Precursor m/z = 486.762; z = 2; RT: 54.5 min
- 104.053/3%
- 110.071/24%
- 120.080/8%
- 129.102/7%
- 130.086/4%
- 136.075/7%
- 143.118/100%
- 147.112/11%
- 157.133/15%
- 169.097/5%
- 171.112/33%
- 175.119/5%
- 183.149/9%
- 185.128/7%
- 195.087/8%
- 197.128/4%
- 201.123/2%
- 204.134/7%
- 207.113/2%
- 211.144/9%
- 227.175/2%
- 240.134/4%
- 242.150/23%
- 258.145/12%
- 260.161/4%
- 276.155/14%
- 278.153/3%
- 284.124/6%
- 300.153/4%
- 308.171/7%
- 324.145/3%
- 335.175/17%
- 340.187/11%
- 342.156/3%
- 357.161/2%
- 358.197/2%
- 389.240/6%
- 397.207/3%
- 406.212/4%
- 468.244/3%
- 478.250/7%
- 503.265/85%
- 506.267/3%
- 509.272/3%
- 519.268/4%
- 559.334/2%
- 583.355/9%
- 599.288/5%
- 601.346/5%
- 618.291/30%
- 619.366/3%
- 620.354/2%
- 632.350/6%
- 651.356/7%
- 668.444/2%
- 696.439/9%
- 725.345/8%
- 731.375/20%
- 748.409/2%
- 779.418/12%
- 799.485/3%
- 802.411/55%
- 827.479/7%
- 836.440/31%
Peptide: GIALDPAMGK, 99%
Formula: C42H73N11O13S | Monoisotopic mass: 971.5110 Da | Cleavages seen: 8 of 9 | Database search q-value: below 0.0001 | Protein: Prolow-density lipoprotein receptor-related protein 1 (LRP1, Q07954) | Location: 327-336 | Protein's organism: Homo sapiens | Precursor neutral mass: 971.509 Da | Order taken from the database: G1-I2
Annotation:
- imm. M, 104.053
- y1-H2O, 129.102
- y1-NH3, 130.086
- a2, 143.118
- y1, 147.112
- internal-IA-CO, 157.133
- internal-PA, 169.097
- b2, 171.112
- internal-IA, 185.128
- y2, 204.134
- b3, 242.150
- internal-DPA, 284.124
- internal-ALD, 300.153
- y3, 335.175
- internal-PAMG, 357.161
- internal-ALDP, 397.207
- y4, 406.212
- precursor-NH3^2, 478.250
- y5, 503.265
- y6, 618.291
- y7, 731.375
- y8, 802.411
Apparently also in the isolation window: HGFLSWAR/2 at m/z 487.25, with y1 175.119, b2 195.087, b3 342.156, y4 519.268, y5 632.350, y6 779.418, y7 836.440

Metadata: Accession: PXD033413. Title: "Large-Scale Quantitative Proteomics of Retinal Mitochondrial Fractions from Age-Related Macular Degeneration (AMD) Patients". Organism(s): Homo sapiens. Sample conditions: material: retinal pigment epithelium, organelle-enriched fraction; clinical group: early AMD (Minnesota Grading System stage 2). The digest was prepared with trypsin. Mass spectrometer used: Orbitrap Fusion Lumos.